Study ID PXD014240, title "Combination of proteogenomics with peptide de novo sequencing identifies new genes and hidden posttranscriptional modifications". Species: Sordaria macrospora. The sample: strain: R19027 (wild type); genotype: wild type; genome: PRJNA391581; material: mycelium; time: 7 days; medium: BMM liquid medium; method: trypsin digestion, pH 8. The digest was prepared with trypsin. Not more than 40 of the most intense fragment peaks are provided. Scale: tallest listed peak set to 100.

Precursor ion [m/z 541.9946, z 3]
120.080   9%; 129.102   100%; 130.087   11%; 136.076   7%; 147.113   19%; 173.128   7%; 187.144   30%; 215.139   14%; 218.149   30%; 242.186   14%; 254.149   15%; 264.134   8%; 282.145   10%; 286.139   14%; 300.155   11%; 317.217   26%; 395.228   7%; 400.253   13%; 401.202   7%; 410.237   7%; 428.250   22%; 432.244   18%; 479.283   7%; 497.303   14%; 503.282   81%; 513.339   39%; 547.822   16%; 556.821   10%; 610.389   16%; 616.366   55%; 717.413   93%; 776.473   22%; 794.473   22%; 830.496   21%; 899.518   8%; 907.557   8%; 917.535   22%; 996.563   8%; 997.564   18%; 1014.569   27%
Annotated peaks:
129.10,y1-H2O
130.09,y1-NH3
147.11,y1
187.14,int. LT-CO
215.14,int. LT
218.15,y2
242.19,b2
264.13,int. PPS-H2O
282.15,int. PPS
286.14,int. ADV
300.16,int. IAD
317.22,y3
395.23,int. SLPP
400.25,b4
401.20,int. TIAD
432.24,y4
503.28,y5
513.34,b5
610.39,b6
616.37,y6
717.41,y7
794.47,b8
830.50,y8
899.52,y9-H2O
907.56,b9
917.54,y9
996.56,y10-H2O
997.56,y10-NH3
Assignment: LKASLPPSLTIADVAK (confident, 99%)
Mass error: +0.8 ppm
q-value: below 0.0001
Protein: 60S ribosomal protein L38 (SMACR_03089, A0A8S8ZGZ8)
Taxon: Sordaria macrospora
Observed mass: 1622.962 Da